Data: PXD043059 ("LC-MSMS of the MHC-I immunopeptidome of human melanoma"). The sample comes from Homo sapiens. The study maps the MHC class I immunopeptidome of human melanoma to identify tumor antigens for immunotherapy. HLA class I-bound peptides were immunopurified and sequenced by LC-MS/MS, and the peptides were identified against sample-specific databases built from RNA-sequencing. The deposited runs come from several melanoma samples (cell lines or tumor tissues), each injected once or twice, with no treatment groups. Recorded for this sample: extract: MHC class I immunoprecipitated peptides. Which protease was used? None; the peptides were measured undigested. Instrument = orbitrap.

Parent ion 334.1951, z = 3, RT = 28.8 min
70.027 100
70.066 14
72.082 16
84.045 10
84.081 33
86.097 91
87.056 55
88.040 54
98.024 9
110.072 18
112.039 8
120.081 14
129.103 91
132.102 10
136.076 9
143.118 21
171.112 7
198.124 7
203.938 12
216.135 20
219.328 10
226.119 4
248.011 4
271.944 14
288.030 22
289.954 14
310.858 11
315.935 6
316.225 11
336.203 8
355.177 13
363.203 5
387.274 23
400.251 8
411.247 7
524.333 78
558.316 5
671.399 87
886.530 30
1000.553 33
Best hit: NSKFHRVI (99%)
Mass error: +2.1 ppm; Backbone bonds with an ion: 6 of 7; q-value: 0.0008; Protein: Peptidyl-prolyl cis-trans isomerase B (PPIB, P23284); Location: 90-97; Order not fixed by the main ion series: R6-V7
Fragment assignments: y1+ +I = 132.10 | y3+ +RV = 387.27 | y4+ +H = 524.33 | y5+ +F = 671.40 | y5++ = 336.20 | y6++ +K = 400.25 | y7+ +S = 886.53 | a1+ = 87.06 | internal SK-H2O = 198.12 | internal SK = 216.14 | internal SKF = 363.20 | immonium V = 72.08 | immonium K-NH3 = 84.08 | immonium L/I = 86.10 | immonium H = 110.07 | immonium F = 120.08